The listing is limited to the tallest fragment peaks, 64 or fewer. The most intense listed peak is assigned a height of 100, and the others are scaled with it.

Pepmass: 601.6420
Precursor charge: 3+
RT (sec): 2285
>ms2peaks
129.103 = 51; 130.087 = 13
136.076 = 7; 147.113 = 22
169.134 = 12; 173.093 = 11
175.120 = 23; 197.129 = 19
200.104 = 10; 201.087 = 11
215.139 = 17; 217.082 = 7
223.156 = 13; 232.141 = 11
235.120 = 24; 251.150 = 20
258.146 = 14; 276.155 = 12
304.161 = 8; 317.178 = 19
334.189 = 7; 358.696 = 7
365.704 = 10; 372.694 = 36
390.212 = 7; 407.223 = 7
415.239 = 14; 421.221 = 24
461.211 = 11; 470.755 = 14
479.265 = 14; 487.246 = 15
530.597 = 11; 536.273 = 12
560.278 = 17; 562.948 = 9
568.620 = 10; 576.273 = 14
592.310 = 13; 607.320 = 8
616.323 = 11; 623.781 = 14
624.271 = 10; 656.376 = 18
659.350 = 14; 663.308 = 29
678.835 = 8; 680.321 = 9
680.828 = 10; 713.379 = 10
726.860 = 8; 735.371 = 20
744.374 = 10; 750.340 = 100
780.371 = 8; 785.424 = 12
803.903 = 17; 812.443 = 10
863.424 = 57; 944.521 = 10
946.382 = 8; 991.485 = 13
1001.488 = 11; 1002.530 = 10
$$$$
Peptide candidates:
1. VPHLIDHQISSGENTR (prob. 0.99)
Modified residues: none | Cleavages seen: 11 of 15 | Organism: Homo sapiens
Fragment annotation:
mz,ion
175.120,y1
390.212,y3
576.273,y5
663.308,y6
750.340,y7
863.424,y8
991.485,y9
678.835,y12²⁺
735.371,y13²⁺
803.903,y14²⁺
536.273,y14³⁺
568.620,y15³⁺
197.129,b2
334.189,b3
812.443,b7
470.755,b8²⁺
726.860,y13-NH3²⁺
169.134,a2
479.265,HLID internal
713.379,PHLIDH internal
Probably mixed in: QEATLVVGGDGR [z=2] - y2 232.141, y5 461.211, y6 560.278, y7 659.350, y10 944.521

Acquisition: Taxon: Homo sapiens. The sample: time: 7 h; method: label-free. The protein sample was treated with trypsin for digestion. The peptide ions were fragmented by HCD.